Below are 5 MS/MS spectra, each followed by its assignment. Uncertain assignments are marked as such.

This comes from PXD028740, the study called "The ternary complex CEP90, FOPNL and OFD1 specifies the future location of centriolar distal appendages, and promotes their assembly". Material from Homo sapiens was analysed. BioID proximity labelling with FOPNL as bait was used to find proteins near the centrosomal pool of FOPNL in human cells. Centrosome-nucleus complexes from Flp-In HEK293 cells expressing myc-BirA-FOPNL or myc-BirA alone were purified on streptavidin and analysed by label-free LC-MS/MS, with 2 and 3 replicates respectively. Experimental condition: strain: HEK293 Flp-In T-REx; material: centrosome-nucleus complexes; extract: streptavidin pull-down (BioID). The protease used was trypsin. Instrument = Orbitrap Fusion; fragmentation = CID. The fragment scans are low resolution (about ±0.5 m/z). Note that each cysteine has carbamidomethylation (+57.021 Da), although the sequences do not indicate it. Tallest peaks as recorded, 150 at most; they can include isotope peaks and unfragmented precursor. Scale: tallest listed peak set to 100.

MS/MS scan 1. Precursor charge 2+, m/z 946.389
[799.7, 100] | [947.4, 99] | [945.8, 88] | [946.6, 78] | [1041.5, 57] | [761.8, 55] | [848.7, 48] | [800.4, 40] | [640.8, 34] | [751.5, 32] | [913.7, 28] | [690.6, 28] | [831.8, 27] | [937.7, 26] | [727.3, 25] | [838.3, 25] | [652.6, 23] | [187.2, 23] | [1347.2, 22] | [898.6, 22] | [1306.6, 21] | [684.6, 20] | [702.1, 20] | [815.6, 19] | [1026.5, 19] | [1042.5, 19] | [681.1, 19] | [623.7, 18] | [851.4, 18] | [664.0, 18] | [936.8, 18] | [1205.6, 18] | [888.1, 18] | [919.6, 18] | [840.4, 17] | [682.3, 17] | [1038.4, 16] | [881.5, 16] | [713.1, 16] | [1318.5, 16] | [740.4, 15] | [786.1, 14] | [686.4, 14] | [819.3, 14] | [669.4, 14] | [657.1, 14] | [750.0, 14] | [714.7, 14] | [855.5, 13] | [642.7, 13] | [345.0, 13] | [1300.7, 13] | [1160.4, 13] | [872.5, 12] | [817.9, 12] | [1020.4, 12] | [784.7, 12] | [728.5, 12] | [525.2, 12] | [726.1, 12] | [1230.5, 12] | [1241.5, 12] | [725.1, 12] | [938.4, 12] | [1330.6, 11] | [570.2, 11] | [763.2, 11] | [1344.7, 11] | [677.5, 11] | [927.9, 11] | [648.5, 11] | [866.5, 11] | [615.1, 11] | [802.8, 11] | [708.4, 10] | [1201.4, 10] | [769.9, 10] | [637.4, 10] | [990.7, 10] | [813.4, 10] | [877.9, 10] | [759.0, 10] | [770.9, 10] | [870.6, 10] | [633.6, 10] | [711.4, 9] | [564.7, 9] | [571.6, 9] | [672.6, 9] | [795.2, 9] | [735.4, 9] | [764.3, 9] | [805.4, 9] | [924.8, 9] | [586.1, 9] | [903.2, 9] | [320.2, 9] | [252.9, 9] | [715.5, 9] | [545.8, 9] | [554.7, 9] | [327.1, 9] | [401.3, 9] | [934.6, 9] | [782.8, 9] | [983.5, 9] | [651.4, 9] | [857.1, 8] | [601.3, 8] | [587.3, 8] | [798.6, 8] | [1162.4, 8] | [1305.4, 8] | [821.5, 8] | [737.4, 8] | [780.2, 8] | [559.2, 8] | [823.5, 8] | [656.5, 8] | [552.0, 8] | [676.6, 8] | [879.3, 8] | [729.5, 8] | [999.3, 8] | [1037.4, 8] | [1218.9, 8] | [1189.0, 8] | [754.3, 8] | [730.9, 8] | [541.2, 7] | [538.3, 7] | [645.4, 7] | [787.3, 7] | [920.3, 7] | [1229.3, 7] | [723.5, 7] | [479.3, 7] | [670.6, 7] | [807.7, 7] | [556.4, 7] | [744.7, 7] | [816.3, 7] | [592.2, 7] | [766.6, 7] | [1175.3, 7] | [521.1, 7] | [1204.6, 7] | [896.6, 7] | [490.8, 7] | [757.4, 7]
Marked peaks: 525.2 = y5, 727.3 = y7 +SD, 855.5 = y8 +Q, 1041.5 = y9 +W, 521.1 = y9^2, 1204.6 = y10 +Y, 1305.4 = y11 +T, 345.0 = b3 +DDN, 587.3 = b5 +LE, 851.4 = b7 +TY, 1037.4 = b8 +W, 327.1 = b3-H2O, 570.2 = b5-NH3, 1020.4 = b8-NH3, 559.2 = a5, 728.5 = y7 isotope, 1042.5 = y9 isotope
Ranking:
1. DDNLETYWQSDGSQPH: more likely than not, 65%

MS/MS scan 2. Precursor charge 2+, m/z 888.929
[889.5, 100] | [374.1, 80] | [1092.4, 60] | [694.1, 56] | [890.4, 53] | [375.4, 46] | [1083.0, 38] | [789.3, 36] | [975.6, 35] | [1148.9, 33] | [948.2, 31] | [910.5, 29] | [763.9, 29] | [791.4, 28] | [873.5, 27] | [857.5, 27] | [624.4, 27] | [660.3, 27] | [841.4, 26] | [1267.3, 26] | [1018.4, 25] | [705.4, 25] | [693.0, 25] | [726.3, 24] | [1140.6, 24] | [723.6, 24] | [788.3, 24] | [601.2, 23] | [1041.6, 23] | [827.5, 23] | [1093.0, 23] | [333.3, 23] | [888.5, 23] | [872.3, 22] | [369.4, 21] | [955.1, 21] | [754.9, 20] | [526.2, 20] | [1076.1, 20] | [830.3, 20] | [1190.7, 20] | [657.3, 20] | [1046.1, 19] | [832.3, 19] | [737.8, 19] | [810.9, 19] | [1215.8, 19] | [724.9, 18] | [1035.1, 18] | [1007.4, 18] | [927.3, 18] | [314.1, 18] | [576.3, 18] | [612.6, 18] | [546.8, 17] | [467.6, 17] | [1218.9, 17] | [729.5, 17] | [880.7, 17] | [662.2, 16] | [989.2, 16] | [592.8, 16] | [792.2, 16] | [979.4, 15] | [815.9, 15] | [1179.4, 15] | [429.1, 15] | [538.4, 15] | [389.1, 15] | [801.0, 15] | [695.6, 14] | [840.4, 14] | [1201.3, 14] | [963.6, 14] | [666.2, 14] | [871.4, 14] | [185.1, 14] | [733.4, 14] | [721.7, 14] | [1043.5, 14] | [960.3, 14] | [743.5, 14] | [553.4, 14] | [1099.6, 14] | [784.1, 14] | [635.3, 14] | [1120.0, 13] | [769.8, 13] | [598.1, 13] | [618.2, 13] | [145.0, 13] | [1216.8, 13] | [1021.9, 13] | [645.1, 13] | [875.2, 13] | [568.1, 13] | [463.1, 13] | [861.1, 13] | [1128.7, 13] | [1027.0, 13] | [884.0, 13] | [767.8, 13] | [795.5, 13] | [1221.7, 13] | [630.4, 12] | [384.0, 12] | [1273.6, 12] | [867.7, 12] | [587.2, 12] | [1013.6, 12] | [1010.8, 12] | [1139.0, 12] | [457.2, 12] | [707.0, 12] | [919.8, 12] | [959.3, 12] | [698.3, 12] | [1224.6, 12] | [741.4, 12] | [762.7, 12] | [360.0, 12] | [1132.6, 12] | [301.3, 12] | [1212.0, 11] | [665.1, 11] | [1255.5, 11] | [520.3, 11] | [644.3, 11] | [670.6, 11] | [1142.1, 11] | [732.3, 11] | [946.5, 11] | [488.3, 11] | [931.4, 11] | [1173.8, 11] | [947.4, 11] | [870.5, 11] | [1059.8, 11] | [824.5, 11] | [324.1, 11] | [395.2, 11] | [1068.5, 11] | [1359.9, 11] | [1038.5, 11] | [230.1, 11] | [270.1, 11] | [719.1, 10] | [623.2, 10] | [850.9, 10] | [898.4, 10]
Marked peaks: 374.1 = y3 +PEE, 979.4 = y9, 1224.6 = y12 +ASS, 185.1 = b2 +LA, 369.4 = b4 +AL, 553.4 = b6 +AL, 624.4 = b7 +A, 1041.6 = b11, 1128.7 = b12 +S
Ranking:
1. LAALALASSENSSSTPEE: about even, 50%

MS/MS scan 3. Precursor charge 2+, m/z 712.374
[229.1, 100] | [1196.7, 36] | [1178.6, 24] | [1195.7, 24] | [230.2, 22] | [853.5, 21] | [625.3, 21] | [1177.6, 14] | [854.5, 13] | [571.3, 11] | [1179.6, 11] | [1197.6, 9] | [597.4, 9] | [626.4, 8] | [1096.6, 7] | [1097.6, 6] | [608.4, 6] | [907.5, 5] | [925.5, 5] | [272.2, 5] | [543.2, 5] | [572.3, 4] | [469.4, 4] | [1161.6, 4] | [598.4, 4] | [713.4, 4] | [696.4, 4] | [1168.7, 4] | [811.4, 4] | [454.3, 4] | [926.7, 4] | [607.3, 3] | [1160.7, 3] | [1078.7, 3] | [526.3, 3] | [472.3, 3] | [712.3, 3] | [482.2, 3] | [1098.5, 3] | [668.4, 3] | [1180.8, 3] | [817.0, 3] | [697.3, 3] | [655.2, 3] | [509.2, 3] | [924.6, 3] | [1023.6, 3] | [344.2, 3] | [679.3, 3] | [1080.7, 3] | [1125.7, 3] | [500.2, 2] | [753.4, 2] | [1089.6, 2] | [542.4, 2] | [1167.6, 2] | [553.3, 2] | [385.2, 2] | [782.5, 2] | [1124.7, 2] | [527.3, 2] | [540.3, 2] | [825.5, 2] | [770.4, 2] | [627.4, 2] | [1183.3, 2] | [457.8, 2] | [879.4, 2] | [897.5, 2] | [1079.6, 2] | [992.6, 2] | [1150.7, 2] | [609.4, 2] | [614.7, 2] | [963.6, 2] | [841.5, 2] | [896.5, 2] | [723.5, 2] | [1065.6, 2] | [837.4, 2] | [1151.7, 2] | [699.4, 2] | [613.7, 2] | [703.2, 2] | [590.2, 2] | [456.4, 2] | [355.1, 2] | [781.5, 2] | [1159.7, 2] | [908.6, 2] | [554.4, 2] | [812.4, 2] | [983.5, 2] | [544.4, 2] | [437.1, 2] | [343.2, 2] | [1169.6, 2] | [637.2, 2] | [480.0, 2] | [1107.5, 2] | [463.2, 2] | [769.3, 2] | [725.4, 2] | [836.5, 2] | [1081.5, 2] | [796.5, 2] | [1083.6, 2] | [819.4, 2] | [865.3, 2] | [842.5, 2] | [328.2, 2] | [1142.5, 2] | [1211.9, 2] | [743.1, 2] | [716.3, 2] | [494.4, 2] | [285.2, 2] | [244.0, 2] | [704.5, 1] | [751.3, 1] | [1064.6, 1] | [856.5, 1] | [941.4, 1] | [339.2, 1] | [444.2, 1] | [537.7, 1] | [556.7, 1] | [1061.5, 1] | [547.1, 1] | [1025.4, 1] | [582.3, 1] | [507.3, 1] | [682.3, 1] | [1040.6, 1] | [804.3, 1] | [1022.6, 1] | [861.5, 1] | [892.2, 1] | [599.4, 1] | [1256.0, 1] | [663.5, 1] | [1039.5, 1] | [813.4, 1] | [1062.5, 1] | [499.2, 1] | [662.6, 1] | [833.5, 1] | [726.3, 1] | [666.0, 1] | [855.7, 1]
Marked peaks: 229.1 = y2 +PL, 853.5 = y9, 924.6 = y10 +A, 272.2 = b3 +GVD, 571.3 = b6 +LDA, 668.4 = b7 +P, 925.5 = b10 +GSI, 1096.6 = b12 +NG, 1195.7 = b13 +V, 553.3 = b6-H2O, 1078.7 = b12-H2O, 1177.6 = b13-H2O, 1178.6 = b13-NH3, 472.3 = a5, 543.2 = a6, 897.5 = a10, 1167.6 = a13, 572.3 = b6 isotope, 854.5 = y9 isotope, 926.7 = b10 isotope, 1179.6 = b13-NH3 isotope
Ranking:
1. GVDLDAPGSINGVPL: almost certain, 99%

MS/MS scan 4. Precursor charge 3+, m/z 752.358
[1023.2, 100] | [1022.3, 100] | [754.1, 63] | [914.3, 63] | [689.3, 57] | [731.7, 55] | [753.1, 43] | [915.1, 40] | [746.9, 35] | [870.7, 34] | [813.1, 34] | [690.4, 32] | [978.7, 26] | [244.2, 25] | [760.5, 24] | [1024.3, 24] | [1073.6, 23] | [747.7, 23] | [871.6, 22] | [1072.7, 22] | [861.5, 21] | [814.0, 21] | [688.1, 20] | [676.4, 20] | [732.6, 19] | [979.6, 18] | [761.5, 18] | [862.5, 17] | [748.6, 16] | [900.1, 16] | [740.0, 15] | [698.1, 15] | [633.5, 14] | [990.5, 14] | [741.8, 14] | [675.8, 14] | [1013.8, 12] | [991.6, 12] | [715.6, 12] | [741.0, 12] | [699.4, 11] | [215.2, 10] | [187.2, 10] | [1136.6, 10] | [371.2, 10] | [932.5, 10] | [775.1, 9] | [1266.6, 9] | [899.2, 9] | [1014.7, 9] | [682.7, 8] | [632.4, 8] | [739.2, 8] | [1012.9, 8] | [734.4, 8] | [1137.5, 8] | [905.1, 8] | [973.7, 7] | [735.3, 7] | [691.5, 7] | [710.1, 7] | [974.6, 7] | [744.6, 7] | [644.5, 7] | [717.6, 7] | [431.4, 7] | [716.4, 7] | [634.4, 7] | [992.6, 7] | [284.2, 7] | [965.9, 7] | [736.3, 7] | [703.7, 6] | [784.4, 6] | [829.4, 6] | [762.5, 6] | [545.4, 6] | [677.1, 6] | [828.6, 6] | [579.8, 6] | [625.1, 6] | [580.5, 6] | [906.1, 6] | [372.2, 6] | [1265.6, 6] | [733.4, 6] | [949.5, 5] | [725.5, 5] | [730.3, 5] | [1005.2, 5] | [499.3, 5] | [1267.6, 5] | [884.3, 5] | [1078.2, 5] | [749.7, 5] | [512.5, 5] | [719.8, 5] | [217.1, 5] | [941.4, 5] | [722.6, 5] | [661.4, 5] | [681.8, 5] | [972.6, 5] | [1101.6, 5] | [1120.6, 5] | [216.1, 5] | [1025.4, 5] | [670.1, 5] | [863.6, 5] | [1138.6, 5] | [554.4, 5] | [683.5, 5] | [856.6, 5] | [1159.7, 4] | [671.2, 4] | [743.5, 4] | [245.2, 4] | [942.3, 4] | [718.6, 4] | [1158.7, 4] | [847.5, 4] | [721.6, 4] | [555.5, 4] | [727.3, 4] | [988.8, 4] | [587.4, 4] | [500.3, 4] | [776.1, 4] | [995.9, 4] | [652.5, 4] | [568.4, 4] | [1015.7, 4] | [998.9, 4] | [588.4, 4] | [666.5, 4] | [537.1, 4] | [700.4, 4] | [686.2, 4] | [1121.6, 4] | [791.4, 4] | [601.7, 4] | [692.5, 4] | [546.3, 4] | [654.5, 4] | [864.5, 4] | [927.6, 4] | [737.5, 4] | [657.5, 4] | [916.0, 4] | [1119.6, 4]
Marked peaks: 244.2 = y2 +PK, 545.4 = y5 +TSI, 632.4 = y6 +S, 689.3 = y7 +G, 760.5 = y8 +A, 861.5 = y9 +T, 990.5 = y10 +E, 587.4 = b5, 734.4 = b6 +M[Oxidation], 1023.2 = b9 +SSD, 1136.6 = b10 +L, 1265.6 = b11 +E, 633.5 = b11^2, 698.1 = b12^2 +E, 690.4 = y7 isotope, 1024.3 = b9 isotope, 1137.5 = b10 isotope
Ranking:
1. SKEELM[Oxidation]SSDLEETAGSTSIPK: almost certain, 99%

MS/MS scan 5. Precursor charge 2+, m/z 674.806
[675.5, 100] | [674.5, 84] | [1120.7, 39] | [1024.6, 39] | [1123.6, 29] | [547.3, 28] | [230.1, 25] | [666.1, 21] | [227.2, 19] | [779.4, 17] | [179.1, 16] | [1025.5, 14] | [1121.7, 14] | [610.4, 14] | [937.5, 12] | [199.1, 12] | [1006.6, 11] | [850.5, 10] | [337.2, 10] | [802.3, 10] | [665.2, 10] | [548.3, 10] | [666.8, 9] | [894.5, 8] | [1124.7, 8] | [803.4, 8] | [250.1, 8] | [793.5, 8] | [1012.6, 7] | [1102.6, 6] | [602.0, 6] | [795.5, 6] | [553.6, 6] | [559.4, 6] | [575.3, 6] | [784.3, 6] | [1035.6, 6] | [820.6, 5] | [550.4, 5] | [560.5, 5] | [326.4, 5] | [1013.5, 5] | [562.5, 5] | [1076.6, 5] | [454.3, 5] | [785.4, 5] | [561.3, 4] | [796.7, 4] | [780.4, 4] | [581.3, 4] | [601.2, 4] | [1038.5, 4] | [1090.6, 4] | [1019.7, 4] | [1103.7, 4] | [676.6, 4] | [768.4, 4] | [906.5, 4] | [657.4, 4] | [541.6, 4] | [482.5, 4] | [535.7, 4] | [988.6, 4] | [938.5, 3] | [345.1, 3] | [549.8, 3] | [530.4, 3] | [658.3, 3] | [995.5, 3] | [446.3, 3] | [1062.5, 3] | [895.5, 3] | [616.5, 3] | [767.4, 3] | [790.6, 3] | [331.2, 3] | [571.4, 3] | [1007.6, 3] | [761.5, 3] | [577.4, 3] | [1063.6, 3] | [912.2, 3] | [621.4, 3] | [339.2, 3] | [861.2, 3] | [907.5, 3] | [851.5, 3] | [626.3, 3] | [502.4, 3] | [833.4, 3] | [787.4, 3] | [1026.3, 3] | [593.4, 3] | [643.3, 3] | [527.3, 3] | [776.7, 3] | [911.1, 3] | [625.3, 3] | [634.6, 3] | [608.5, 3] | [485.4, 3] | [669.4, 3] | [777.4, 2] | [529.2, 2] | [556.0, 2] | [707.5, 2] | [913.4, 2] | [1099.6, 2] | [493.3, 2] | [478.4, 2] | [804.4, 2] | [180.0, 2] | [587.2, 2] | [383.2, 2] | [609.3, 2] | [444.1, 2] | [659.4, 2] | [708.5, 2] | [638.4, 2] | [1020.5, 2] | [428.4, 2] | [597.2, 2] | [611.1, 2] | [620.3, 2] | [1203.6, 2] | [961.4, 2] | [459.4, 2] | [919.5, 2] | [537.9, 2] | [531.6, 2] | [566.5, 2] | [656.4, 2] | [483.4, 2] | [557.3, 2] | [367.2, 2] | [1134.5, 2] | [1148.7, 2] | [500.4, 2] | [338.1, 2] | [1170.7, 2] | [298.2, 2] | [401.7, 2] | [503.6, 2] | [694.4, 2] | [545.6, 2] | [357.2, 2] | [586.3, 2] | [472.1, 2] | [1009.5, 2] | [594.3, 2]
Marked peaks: 179.1 = y1 +C, 250.1 = y2 +A, 337.2 = y3 +S, 547.3 = y5 +PI, 446.3 = b4, 559.4 = b5 +L, 802.3 = b7 +DQ, 1012.6 = b9 +PI, 1099.6 = b10 +S, 1170.7 = b11 +A, 529.2 = y5-H2O, 656.4 = b6-H2O, 995.5 = b9-NH3, 666.1 = p-H2O^2, 548.3 = y5 isotope
Ranking:
1. TSEQLDQPISAC: almost certain, 99%